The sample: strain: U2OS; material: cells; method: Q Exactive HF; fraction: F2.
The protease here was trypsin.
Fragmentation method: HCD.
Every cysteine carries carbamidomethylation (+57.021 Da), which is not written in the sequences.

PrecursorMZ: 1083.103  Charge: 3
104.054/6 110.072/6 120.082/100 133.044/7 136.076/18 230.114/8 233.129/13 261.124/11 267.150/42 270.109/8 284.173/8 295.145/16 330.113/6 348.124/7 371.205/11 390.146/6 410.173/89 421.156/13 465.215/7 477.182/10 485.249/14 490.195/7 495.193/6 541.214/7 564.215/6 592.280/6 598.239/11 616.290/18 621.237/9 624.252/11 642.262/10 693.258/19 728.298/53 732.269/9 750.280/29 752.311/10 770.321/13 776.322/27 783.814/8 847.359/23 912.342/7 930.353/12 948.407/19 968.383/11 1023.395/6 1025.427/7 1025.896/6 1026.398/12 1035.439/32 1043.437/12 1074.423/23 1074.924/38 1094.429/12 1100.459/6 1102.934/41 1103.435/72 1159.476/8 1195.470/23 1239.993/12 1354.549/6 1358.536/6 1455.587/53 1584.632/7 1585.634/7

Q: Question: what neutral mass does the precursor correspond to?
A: 3246.287 Da, where the mass equals 3 times (m/z − 1.00728).

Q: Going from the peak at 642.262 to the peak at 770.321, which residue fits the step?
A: With a residue mass of 128.059, glutamine (Q) matches the gap of 128.059.

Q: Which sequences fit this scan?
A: FFDMTQCIGPN(+0.98)GYMEPYCSTACMNSHK
How sure: almost certain

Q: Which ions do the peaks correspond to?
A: M immonium at 104.054 | H immonium at 110.072 | F immonium at 120.082 | C(cam) immonium at 133.044 | Y immonium at 136.076 | TQ internal at 230.114 | PY-CO internal at 233.129 | PY internal at 261.124 | a2+ at 267.150 | GPN(+0.98) internal at 270.109 | y2+ at 284.173 | b2+ at 295.145 | DMT-H2O internal at 330.113 | DMT internal at 348.124 | y3+ at 371.205 | TQC internal at 390.146 | b3+ at 410.173 | PYC internal at 421.156 | y4+ at 485.249 | FDMT internal at 495.193 | b4+ at 541.214 | PN(+0.98)GYM internal at 564.215 | y10++ at 598.239 | y5+ at 616.290 | b5-H2O+ at 624.252 | b5+ at 642.262 | PN(+0.98)GYME internal at 693.258 | y12++ at 728.298 | b6-H2O+ at 752.311 | b6+ at 770.321 | y6+ at 776.322 | y13-H2O++ at 783.814 | y7+ at 847.359 | b7-H2O+ at 912.342 | b7+ at 930.353 | y8+ at 948.407 | y16++ at 968.383 | b8-H2O+ at 1025.427 | y17++ at 1025.896 | y17++ 13C at 1026.398 | y9+ at 1035.439 | b8+ at 1043.437 | y18++ at 1074.423 | y18++ 13C at 1074.924 | y19-NH3++ at 1094.429 | b9+ at 1100.459 | y19++ at 1102.934 | y19++ 13C at 1103.435 | y20++ at 1159.476 | y10+ at 1195.470 | y11+ at 1358.536 | y12+ at 1455.587 | y13+ at 1584.632 | y13+ 13C at 1585.634